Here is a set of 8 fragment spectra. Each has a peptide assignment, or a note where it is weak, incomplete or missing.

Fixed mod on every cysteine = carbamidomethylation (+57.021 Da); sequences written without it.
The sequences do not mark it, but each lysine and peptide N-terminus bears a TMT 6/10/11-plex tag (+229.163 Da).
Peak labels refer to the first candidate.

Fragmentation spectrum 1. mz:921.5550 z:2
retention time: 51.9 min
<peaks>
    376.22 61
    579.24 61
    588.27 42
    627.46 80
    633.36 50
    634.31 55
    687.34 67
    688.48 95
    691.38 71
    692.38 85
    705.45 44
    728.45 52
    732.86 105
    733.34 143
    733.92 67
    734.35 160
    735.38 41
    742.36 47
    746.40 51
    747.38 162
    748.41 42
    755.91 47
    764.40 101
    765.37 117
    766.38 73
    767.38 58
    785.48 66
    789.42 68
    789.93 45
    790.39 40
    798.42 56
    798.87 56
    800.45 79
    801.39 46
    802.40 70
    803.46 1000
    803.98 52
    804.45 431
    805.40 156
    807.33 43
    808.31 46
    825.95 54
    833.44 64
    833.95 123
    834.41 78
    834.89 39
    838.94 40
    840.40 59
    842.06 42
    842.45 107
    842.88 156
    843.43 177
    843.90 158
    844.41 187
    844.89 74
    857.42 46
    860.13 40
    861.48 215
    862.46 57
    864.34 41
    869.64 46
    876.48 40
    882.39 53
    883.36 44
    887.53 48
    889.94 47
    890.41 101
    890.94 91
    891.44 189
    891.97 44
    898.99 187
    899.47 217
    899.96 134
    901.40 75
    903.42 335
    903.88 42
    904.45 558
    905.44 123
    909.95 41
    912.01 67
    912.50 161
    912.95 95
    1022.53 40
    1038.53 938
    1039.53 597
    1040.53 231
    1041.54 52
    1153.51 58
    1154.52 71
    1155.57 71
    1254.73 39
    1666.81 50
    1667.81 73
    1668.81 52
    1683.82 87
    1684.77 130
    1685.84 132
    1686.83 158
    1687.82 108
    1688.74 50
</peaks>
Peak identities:
ion	m/z
y5	588.27
y6	687.34
b2	688.48
b3-H2O	785.48
y7	800.45
y7 isotope	801.39
b3	803.46
b11++	833.95
y8	901.40
y9	1038.53
y9 isotope	1039.53
y10	1153.51
Leading candidate: TKDHTLVQTIAR via the M+1 peak
Estimated probability: 0.99
PTMs: only the fixed ones; Theoretical neutral mass: 1840.0936 Da

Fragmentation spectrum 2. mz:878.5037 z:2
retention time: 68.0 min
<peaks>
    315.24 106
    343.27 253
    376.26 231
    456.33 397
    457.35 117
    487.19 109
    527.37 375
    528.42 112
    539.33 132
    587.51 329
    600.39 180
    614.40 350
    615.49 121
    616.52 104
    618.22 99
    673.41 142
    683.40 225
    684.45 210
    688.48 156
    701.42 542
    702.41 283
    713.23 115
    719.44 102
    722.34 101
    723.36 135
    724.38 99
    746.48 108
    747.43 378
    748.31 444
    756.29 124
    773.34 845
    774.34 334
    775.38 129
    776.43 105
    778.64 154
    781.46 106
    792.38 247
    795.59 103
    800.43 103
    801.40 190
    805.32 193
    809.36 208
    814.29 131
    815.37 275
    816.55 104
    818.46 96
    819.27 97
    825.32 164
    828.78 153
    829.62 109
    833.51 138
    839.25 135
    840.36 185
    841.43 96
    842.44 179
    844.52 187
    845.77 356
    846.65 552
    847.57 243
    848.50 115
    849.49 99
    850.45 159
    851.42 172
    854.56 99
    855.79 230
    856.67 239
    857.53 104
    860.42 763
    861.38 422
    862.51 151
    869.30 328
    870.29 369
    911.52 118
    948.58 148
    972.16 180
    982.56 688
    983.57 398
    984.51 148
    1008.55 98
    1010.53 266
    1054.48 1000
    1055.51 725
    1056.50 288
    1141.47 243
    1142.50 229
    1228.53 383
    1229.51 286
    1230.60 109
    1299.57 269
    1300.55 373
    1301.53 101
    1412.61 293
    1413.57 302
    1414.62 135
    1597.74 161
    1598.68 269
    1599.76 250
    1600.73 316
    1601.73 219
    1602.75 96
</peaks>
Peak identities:
ion	m/z
a1	315.24
b1	343.27
b2	456.33
b2 isotope	457.35
b3	527.37
b3 isotope	528.42
b4	614.40
b4 isotope	615.49
a5	673.41
b5-H2O	683.40
b5	701.42
b5 isotope	702.41
y8-NH3	756.29
y8	773.34
y8 isotope	774.34
b7-H2O	851.42
b8	982.56
b8 isotope	983.57
y11	1054.48
y11 isotope	1055.51
y12	1141.47
y13	1228.53
y13 isotope	1229.51
y14	1299.57
y15	1412.61
y15 isotope	1413.57
Leading candidate: LLASSPALPSSGAQAR via the M+1 peak
Estimated probability: 0.90
PTMs: only the fixed ones; Theoretical neutral mass: 1753.9889 Da

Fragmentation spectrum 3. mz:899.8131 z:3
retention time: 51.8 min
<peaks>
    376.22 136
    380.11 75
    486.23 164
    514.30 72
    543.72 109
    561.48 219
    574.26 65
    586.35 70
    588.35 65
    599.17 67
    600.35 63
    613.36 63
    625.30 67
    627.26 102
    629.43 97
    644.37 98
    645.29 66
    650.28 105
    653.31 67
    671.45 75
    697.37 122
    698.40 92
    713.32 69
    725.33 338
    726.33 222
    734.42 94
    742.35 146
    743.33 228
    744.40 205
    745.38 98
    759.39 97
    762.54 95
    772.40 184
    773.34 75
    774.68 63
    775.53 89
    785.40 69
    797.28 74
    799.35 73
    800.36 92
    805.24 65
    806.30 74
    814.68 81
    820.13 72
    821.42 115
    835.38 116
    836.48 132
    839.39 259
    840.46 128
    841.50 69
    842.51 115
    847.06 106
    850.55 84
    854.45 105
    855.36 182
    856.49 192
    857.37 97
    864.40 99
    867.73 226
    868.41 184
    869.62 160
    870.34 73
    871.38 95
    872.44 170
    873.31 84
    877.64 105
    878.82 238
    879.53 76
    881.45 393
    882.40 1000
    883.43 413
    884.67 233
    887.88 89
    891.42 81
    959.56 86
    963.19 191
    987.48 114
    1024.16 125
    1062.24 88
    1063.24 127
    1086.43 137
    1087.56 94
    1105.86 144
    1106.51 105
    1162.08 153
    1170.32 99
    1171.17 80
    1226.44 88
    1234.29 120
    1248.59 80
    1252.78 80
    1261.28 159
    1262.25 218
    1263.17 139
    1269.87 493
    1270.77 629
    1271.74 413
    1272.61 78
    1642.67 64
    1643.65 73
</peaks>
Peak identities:
ion	m/z
b2	486.23
y8++	561.48
b4-NH3	627.26
b4	644.37
y6	650.28
y12++	762.54
b5	772.40
b5 isotope	773.34
y13++	806.30
b14-H2O++	836.48
b6-NH3	842.51
y14++	855.36
y16++	963.19
b7	987.48
b15++	1024.16
b8	1086.43
b8 isotope	1087.56
y19++	1106.51
y20++	1170.32
b19++	1226.44
b20-H2O++	1252.78
Leading candidate: QQSAQSQVSTTAENKTTTTAR via the M+1 peak
Estimated probability: 0.99
PTMs: only the fixed ones; Theoretical neutral mass: 2695.4142 Da

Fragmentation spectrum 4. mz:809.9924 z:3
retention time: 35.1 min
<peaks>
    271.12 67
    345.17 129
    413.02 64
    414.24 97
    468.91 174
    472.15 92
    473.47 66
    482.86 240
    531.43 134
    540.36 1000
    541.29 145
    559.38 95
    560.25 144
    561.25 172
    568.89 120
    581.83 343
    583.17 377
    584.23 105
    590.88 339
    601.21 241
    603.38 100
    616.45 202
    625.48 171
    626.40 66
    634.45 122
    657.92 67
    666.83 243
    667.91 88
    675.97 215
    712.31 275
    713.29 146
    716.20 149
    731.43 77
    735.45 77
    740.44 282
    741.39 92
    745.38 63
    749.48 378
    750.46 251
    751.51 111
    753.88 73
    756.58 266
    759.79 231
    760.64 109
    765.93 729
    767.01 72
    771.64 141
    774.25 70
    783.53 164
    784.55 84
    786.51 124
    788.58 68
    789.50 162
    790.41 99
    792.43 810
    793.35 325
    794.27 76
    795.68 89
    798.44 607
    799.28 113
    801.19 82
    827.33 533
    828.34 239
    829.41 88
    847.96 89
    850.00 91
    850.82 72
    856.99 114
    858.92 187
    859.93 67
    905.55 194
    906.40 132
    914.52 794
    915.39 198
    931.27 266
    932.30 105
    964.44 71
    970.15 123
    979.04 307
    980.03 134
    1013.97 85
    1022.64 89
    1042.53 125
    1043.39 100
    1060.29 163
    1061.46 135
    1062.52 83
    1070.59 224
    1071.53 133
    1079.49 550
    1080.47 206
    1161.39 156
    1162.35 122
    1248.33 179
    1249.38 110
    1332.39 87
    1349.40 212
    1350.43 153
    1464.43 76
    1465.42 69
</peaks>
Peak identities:
ion	m/z
y2	271.12
b1	345.17
b5++	414.24
y4	472.15
b6++	482.86
b7++	540.36
b3 or y5-H2O	583.17
b8++	590.88
y5	601.21
b9++	634.45
b4	712.31
b4 isotope	713.29
y6	716.20
b11-H2O++	740.44
b11++	749.48
b18+++	765.93
y14-H2O++	792.43
y14++	801.19
b5	827.33
b5 isotope	828.34
b13-H2O++	847.96
b13++	856.99
y15++	858.92
b14++	914.52
y8	931.27
y8 isotope	932.30
b6	964.44
b15++	979.04
b16++	1022.64
y18++	1042.53
y9	1060.29
b17-H2O++	1070.59
b17++ or b7	1079.49
y10	1161.39
y10 isotope	1162.35
y11	1248.33
y11 isotope	1249.38
y12	1349.40
y12 isotope	1350.43
y13	1464.43
y13 isotope	1465.42
Leading candidate: DTHEDHDTSTENTDESNHD
Estimated probability: 0.99
PTMs: only the fixed ones; Theoretical neutral mass: 2426.9534 Da

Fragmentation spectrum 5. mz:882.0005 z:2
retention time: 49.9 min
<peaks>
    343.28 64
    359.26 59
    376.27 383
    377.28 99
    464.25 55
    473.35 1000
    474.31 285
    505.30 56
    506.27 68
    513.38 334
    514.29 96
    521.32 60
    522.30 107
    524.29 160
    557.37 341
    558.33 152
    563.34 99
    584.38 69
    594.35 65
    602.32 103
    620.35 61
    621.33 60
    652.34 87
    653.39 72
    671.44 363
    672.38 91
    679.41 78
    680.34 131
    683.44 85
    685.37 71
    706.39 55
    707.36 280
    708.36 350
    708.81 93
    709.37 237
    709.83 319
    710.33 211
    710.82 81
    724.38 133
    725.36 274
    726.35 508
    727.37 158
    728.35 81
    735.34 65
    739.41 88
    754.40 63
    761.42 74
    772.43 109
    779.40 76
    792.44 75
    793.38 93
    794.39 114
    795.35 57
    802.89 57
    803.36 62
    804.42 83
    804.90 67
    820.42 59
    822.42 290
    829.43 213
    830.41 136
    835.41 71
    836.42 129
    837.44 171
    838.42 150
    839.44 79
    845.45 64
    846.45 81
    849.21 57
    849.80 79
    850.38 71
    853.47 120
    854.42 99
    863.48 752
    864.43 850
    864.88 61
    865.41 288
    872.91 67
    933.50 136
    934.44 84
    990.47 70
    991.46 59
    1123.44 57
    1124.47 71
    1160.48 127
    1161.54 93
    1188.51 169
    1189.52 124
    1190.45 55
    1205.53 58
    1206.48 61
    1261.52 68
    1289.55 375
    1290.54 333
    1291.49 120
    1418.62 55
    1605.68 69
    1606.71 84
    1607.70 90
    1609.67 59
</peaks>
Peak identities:
ion	m/z
b1	343.28
y1-NH3	359.26
y1	376.27
y1 isotope	377.28
y2	473.35
y2 isotope	474.31
b3	557.37
b3 isotope	558.33
y3-H2O	584.38
y3	602.32
b4	685.37
y4	739.41
b5-H2O	754.40
b5	772.43
b6	829.43
b6 isotope	830.41
y5	836.42
y6	933.50
y6 isotope	934.44
y7	990.47
b9	1160.48
b9 isotope	1161.54
b10	1289.55
b10 isotope	1290.54
Leading candidate: LVDQSGPPHEPK via the M+1 peak
Estimated probability: 0.99
PTMs: only the fixed ones; Theoretical neutral mass: 1760.9827 Da

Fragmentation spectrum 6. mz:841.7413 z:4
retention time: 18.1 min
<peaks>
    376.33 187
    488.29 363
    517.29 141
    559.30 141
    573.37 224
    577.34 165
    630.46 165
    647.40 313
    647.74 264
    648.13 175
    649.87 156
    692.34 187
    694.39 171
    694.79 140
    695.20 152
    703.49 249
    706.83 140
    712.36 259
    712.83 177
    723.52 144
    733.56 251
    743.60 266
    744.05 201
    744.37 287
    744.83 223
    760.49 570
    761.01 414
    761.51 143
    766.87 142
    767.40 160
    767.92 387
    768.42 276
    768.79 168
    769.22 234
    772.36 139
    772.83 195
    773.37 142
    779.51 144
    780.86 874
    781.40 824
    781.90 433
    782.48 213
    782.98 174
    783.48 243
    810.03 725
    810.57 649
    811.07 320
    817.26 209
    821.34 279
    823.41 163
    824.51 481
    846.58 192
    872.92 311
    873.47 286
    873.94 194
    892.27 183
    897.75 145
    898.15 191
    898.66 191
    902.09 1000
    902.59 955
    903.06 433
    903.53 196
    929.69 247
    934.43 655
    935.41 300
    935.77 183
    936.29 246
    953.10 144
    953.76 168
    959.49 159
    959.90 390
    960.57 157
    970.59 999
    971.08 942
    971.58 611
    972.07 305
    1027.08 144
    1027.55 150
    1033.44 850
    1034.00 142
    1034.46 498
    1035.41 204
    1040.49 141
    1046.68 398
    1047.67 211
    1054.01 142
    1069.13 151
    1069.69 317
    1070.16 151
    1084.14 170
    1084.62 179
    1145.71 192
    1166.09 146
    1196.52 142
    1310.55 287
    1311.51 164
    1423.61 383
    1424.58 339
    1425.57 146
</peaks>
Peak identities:
ion	m/z
y1	376.33
y6++	573.37
y13+++	647.40
b4	692.34
y2	733.56
y9++	760.49
b11++	780.86
y10++	810.03
b5	821.34
y3	846.58
b13++	872.92
y12++	902.09
b6	934.43
b6 isotope	935.41
y13++	970.59
y14++	1027.08
b7	1033.44
y5	1046.68
y5 isotope	1047.67
y15++	1084.62
y6	1145.71
b8	1196.52
b9	1310.55
b9 isotope	1311.51
b10	1423.61
b10 isotope	1424.58
Leading candidate: MTDDELVYNIHLAVNFLVSLLKK via the M+1 peak
Estimated probability: 0.98
PTMs: only the fixed ones; Theoretical neutral mass: 3361.9292 Da

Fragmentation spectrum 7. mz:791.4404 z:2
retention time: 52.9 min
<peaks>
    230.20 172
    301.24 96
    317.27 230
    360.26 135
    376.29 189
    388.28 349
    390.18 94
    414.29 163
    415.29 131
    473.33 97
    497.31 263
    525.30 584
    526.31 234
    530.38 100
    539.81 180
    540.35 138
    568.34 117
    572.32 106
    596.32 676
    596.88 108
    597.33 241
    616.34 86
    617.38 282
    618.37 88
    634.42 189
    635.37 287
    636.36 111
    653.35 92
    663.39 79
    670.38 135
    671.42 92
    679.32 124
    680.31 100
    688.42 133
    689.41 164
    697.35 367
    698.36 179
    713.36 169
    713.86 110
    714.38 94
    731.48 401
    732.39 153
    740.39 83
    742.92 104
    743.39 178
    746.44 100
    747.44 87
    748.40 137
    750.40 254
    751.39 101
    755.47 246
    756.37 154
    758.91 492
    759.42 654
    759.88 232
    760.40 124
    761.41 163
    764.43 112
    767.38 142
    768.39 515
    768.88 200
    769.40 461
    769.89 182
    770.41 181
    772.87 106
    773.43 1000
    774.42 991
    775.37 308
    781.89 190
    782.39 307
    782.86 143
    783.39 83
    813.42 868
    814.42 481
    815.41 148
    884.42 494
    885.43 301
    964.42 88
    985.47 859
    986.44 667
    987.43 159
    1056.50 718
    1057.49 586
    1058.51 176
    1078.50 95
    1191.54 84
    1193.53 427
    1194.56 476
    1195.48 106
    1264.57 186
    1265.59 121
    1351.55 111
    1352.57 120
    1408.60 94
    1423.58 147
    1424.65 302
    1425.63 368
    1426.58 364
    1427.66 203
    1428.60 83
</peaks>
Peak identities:
ion	m/z
b1	317.27
a2	360.26
b2	388.28
y4	390.18
a3	497.31
b3	525.30
b3 isotope	526.31
a4	568.34
b4	596.32
y6	617.38
y6 isotope	618.37
b5-H2O	679.32
b5	697.35
a6	740.39
b6-H2O	750.40
b6-H2O isotope	751.39
b6	768.39
precursor-H2O++	781.89
y8	813.42
y8 isotope	814.42
y9	884.42
y9 isotope	885.43
b8	964.42
y10	985.47
y10 isotope	986.44
y11	1056.50
y11 isotope	1057.49
b9	1078.50
b10	1191.54
y12	1193.53
y13	1264.57
y13 isotope	1265.59
Leading candidate: SAHATAPVNIAGSR via the M+1 peak
Estimated probability: 0.99
PTMs: only the fixed ones; Theoretical neutral mass: 1579.8633 Da

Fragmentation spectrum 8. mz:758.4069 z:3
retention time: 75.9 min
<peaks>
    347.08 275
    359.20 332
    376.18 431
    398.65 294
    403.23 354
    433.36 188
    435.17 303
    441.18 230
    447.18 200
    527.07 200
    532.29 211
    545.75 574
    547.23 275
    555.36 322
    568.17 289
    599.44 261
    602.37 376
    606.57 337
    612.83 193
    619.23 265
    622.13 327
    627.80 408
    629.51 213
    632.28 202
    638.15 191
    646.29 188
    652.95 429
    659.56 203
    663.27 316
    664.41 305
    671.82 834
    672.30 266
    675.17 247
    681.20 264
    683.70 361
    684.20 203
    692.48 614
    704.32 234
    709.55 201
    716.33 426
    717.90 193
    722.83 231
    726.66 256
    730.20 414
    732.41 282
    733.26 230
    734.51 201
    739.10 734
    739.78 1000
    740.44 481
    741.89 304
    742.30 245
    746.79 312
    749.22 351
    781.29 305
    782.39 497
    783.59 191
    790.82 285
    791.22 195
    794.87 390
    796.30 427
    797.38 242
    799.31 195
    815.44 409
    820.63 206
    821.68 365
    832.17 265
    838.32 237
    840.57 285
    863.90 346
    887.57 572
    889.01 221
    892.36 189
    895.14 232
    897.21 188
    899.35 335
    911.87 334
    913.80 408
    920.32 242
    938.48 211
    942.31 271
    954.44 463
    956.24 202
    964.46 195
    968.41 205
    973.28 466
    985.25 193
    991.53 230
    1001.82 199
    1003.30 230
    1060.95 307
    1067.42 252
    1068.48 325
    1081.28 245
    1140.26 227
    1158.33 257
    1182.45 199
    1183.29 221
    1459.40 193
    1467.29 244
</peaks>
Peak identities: none made
Leading candidate: no reliable match

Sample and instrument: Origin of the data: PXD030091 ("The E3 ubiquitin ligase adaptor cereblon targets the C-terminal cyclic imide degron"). The study covers Homo sapiens and Bos taurus. S-trap cleanup and on-trap trypsin digestion (47 °C, 1 h); TMT isobaric labelling quenched with Tris; high-pH reversed-phase fractionation quenched with formic acid; LC-MS/MS on Orbitrap Fusion Lumos. Conditions of this sample: strain: HEK293T; material: cells. Proteins were cut into peptides with trypsin. Setup: Orbitrap Fusion Lumos, CID. Fragment m/z values are accurate only to about 0.5.